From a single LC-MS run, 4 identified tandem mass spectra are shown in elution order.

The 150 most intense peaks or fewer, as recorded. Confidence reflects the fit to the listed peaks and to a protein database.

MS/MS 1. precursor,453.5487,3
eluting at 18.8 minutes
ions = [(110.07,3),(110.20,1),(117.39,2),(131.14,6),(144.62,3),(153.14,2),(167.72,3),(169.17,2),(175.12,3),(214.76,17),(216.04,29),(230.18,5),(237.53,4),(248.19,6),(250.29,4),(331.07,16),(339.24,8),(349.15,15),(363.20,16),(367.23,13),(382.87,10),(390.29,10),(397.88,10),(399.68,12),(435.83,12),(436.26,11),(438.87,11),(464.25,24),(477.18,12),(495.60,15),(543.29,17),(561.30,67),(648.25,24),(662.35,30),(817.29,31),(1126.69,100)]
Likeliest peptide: [+229.1629]-HSY[+79.9663]TPTTSR
Probability correct: 90%
Competing matches: [+229.1629]-HS[+79.9663]YTPTTSR - 5%
Same sequence; the site is what is uncertain.
Mods: a TMT 6/10/11-plex tag on the N-terminus and phosphorylation on Y3
Neutral mass: 1357.624 Da
Peak assignments, assuming the first: 175.12 = y1, 363.20 = y3, 464.25 = y4, 561.30 = y5, 662.35 = y6, 367.23 = b1, 349.15 = b3²⁺, 399.68 = b4²⁺, 543.29 = y5-H2O, 436.26 = b2-H2O, 339.24 = a1, 110.07 = imm(H), 216.04 = imm(Y(ph)), 131.14 = tag reporter

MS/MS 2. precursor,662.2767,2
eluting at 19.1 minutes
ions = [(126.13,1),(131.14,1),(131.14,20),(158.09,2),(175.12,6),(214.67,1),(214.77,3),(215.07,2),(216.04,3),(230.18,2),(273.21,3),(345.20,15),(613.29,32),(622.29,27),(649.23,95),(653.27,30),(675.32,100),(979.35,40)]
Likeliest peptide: [+229.1629]-DSQDGSSY[+79.9663]R
Probability correct: 90%
Mods: a TMT 6/10/11-plex tag on the N-terminus and phosphorylation on Y8
Neutral mass: 1322.539 Da
Peak assignments: 175.12 = y1, 649.23 = y5, 979.35 = y8, 345.20 = b1, 675.32 = b4, 158.09 = y1-NH3, 613.29 = parent-H3PO4²⁺, 653.27 = parent-H2O²⁺, 216.04 = imm(Y(ph)), 126.13 = tag reporter, 131.14 = tag reporter, 131.14 = tag reporter

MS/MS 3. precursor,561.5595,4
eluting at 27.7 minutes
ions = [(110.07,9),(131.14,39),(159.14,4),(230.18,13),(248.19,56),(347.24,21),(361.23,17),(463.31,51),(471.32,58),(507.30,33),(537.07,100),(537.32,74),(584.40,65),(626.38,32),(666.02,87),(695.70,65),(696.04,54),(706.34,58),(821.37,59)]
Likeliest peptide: [+229.1629]-LQLHESQK[+229.1629]DY[+79.9663]SK[+229.1629]
Probability correct: 95%
Mods: a TMT 6/10/11-plex tag on the N-terminus, a TMT 6/10/11-plex tag on K8, phosphorylation on Y10 and a TMT 6/10/11-plex tag on K12
Neutral mass: 2242.209 Da
Peak assignments: 463.31 = y2, 706.34 = y3, 821.37 = y4, 471.32 = b2, 584.40 = b3, 361.23 = b4²⁺, 537.07 = parent-H3PO4⁴⁺, 110.07 = imm(H), 131.14 = tag reporter, 537.32 = parent-H3PO4⁴⁺ isotope

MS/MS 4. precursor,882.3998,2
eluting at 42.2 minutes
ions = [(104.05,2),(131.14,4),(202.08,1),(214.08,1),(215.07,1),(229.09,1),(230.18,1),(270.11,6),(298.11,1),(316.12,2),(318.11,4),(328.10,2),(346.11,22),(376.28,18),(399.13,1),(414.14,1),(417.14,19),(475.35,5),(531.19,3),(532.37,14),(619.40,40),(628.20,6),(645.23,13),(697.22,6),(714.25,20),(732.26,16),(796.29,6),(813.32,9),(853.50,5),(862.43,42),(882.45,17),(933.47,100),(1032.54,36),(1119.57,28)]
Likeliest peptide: [+42.0106]-GDMANNSVAY[+79.9663]SGVK[+229.1629]
Probability correct: 99%
Mods: acetylation on the N-terminus, phosphorylation on Y10 and a TMT 6/10/11-plex tag on K14
Neutral mass: 1762.785 Da
Peak assignments: 376.28 = y1, 475.35 = y2, 532.37 = y3, 619.40 = y4, 862.43 = y5, 933.47 = y6, 1032.54 = y7, 1119.57 = y8, 215.07 = b2, 346.11 = b3, 417.14 = b4, 531.19 = b5, 645.23 = b6, 732.26 = b7, 328.10 = b3-H2O, 399.13 = b4-H2O, 628.20 = b6-NH3, 714.25 = b7-H2O, 813.32 = b8-H2O, 318.11 = a3, 202.08 = internal NS, 229.09 = internal NN, 298.11 = internal NNS-H2O, 316.12 = internal NNS, 414.14 = internal VAY[+79.9663], 104.05 = imm(M), 131.14 = tag reporter

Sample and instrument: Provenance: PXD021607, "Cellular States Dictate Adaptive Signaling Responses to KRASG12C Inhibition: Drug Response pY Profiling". Sampled organism(s): Homo sapiens. Sample conditions: material: KRAS G12C lung cancer cell lines; genotype: KRAS G12C; extract: phosphotyrosine peptide enrichment (anti-pY-1000 and IMAC). Digestion protease: trypsin. Mass spectrometer: Q Exactive.